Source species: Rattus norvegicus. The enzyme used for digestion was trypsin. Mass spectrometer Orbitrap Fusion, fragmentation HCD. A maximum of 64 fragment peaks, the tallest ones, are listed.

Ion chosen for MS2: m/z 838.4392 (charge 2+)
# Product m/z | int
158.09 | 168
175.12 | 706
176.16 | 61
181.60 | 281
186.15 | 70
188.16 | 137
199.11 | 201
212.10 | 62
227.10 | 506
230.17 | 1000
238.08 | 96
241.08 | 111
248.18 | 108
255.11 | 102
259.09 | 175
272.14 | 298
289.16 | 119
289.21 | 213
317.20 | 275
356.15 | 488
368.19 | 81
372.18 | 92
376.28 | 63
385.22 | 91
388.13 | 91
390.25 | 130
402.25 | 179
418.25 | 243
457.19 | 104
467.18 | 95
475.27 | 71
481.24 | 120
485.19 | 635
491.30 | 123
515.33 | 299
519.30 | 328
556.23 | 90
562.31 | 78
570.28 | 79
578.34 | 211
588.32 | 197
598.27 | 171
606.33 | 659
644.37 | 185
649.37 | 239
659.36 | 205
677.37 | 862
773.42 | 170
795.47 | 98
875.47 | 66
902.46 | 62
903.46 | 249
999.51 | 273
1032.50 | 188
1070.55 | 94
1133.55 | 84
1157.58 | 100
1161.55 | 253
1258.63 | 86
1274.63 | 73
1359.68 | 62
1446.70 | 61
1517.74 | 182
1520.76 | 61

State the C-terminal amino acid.
That is arginine (R).

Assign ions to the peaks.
{"y1+": 175.12, "y2+": 289.16, "y3+": 402.25, "y4+": 515.33, "y5+": 644.37, "y6+": 773.42, "y7+": 902.46, "y8+": 999.51, "y9+": 1070.55, "y10+": 1157.58, "y11+": 1258.63, "y12+": 1359.68, "b1+": 317.20, "b2+": 418.25, "b3+": 519.30, "b4+": 606.33, "b5+": 677.37, "b7+": 903.46, "b8+": 1032.50, "b9+": 1161.55, "b10+": 1274.63, "y1-NH3+": 158.09, "y2-NH3+": 272.14, "y3-NH3+": 385.22, "b4-H2O+": 588.32, "b5-H2O+": 659.36, "a1+": 289.21, "a2+": 390.25, "a3+": 491.30, "a4+": 578.34, "a5+": 649.37, "a7+": 875.47, "a9+": 1133.55, "int. PE-CO": 199.11, "int. PE": 227.10, "int. EE-H2O": 241.08, "int. EE": 259.09, "int. PEE": 356.15, "int. EEI": 372.18, "int. EEE": 388.13, "int. PEEE": 485.19, "int. PEEEI": 598.27, "cleaved tag": 230.17}

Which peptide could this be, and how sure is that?
(tmt)-STTSAPEEEILNR (99%)

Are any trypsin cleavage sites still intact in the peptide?
No site was missed.

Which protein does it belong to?
Pro-apoptotic WT1 regulator (Pawr, A0ABK0M1Z1), residues 291 to 303.

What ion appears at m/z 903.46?
The m/z 903.46 peak is b7+, meaning the first 7 residues (STTSAPE), charge 1+.